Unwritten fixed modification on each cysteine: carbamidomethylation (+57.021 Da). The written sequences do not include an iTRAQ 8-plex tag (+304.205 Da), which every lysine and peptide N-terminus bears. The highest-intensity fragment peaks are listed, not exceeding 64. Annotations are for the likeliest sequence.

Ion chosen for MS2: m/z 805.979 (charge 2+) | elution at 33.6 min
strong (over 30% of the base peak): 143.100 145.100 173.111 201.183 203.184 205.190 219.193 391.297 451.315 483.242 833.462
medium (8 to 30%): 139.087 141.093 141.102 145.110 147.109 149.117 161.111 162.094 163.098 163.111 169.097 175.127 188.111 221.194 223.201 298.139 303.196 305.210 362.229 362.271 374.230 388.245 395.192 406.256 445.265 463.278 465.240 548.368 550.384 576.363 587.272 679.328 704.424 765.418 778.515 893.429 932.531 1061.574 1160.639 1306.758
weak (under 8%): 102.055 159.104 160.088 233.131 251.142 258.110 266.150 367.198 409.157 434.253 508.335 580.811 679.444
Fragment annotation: 451.315 y1; 550.384 y2; 406.256 b1; 463.278 b2; 576.363 b3; 704.424 b4; 833.462 b5; 932.531 b6; 1061.574 b7; 1160.639 b8; 445.265 b2-H2O; 548.368 a3; 102.055 Imm-E; 305.210 tag ion
Peptide: TGLQEVEVK [very strong]
Chemical formula: C57[13C]14H123N17[15N]2O22; Calculated monoisotopic mass: 1609.9500 Da; Bond coverage: 8 of 8; Measured neutral mass: 1609.943 Da; Order not fixed by the main ion series: none

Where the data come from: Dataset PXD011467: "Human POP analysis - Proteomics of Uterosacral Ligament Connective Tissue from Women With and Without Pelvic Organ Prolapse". Sample origin: Homo sapiens. Recorded for this sample: material: uterosacral ligament connective tissue. Digestion protease: trypsin. Measured on Q Exactive.